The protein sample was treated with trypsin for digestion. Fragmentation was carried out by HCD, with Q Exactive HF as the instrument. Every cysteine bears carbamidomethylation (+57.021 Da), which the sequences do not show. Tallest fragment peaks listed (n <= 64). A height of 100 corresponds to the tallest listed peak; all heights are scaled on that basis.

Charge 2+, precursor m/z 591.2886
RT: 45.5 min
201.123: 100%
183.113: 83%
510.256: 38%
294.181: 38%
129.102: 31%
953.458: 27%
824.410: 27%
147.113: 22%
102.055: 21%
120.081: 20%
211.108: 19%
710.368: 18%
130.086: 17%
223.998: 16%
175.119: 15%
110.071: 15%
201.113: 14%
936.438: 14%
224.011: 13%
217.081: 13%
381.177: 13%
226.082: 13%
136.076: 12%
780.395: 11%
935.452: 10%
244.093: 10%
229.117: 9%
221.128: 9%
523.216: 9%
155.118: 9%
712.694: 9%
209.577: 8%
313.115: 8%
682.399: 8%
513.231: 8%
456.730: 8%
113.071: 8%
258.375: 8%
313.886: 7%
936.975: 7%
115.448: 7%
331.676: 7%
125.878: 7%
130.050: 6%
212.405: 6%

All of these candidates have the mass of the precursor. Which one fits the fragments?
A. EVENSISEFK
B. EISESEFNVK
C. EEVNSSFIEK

Candidate A, EVENSISEFK. Match counts for b and y ions: 7 for A, 1 for B and 3 for C.

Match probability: 0.99
Assigned peaks:
147.11,y1
294.18,y2
510.26,y4
710.37,y6
824.41,y7
953.46,y8
229.12,b2
129.10,y1-H2O
130.09,y1-NH3
935.45,y8-H2O
936.44,y8-NH3
211.11,b2-H2O
102.06,a1
201.12,a2
217.08,internal SE
226.08,internal EN-H2O
244.09,internal EN
120.08,immonium F